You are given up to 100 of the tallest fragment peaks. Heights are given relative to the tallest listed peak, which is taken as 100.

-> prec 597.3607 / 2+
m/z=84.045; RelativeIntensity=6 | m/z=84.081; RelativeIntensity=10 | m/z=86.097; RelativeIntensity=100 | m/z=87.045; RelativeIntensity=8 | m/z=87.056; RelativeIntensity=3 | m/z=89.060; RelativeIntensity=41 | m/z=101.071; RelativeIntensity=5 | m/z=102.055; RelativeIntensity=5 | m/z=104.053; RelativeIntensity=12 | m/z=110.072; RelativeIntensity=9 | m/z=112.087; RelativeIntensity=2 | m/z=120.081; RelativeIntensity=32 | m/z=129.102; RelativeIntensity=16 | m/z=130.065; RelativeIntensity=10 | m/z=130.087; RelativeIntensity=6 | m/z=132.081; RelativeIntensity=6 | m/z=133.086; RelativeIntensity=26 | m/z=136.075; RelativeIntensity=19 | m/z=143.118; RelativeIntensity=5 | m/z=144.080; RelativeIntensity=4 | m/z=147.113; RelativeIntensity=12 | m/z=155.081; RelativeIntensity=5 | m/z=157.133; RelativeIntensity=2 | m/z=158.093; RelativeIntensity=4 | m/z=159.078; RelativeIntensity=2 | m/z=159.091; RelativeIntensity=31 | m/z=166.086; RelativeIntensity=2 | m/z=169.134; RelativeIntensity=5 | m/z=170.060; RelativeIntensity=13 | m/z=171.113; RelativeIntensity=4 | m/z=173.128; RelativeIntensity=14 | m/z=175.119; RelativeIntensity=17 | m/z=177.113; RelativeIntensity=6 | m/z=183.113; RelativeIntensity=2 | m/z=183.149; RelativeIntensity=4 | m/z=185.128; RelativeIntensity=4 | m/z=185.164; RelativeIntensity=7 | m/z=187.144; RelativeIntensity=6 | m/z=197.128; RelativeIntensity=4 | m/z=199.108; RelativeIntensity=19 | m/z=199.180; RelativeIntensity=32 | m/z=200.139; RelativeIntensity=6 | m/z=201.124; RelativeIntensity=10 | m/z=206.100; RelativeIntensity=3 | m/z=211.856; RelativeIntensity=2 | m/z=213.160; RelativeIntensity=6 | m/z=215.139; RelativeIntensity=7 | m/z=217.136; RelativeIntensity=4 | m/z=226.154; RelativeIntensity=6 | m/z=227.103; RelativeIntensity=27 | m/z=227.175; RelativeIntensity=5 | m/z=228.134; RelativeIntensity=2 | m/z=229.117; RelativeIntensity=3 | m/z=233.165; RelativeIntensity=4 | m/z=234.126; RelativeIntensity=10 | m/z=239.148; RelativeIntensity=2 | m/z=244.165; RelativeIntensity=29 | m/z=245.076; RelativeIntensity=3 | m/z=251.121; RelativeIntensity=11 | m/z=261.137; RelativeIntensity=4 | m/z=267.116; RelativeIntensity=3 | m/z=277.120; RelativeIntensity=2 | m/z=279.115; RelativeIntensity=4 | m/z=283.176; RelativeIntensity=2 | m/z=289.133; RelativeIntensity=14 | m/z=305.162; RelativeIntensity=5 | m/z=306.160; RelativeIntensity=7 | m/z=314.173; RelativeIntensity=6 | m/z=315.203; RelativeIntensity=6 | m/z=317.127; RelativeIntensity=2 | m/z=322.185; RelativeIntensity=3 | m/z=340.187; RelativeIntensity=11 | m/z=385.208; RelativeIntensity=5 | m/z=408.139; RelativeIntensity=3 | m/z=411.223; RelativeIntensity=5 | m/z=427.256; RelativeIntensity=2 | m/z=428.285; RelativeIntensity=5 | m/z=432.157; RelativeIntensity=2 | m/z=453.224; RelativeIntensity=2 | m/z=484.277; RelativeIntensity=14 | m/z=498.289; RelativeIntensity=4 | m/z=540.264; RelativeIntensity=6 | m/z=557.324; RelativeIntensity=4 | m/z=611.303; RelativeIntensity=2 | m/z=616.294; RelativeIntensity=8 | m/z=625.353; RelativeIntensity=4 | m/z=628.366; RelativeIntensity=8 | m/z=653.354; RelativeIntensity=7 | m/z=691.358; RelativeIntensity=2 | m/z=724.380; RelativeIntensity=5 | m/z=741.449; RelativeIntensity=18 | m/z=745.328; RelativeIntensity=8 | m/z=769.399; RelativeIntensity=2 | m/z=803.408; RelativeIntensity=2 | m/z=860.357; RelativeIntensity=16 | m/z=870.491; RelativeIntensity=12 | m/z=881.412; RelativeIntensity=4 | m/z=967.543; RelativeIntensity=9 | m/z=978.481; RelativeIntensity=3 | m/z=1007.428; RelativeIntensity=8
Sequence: LIPELAELAPK
Chance of being right: 99%
Molecular formula: C56H96N12O16; Calculated monoisotopic mass: 1192.7067 Da; Precursor mass error: +0.1 ppm; Matched intensity: 38%; Bonds covered: 9 of 10; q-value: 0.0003; Precursor neutral mass: 1192.707 Da
Assigned peaks: 84.05 [Imm-E-H2O]; 84.08 [Imm-K-NH3]; 86.10 [Imm-L/I]; 102.06 [Imm-E]; 129.10 [y(1)-H2O]; 130.09 [y(1)-NH3]; 147.11 [y(1)]; 199.18 [a(2)]; 226.15 [y(2)-H2O]; 227.18 [b(2)]; 244.17 [y(2)]; 314.17 [internal ELA]; 315.20 [y(3)]; 340.19 [internal IPE]; 385.21 [internal AELA]; 411.22 [internal PELA]; 427.26 [internal LAEL]; 428.29 [y(4)]; 484.28 [y(9) 2+]; 540.26 [internal PELAE]; 557.32 [y(5)]; 628.37 [y(6)]; 653.35 [internal PELAEL]; 741.45 [y(7)]; 870.49 [y(8)]; 967.54 [y(9)]

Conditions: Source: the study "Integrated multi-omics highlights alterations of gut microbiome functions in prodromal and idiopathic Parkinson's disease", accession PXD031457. The sample: organism: human gut metagenome; material: feces. For digestion, trypsin was used. Which instrument? Q Exactive HF.